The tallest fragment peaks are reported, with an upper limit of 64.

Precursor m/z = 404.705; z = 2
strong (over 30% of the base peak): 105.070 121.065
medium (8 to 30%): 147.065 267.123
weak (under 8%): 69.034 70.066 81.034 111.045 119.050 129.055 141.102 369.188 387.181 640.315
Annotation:
* 70.07 = imm(P)
* 141.10 = a2+
* 369.19 = y9++
* 640.32 = y8+
Proposed sequence: APGGAGDGAK(+8) - tentative, 60% or another sequence or form - tentative, 40%
Precursor neutral mass: 807.395 Da

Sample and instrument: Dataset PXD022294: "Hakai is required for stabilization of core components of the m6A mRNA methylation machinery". Biological source: Drosophila melanogaster. Experimental condition: strain: S2R+; material: cells; silac mix: Hakai knockdown (heavy) vs lacZ control knockdown (light), forward. Digested with trypsin. MS/MS on Q Exactive Plus, fragmentation by HCD.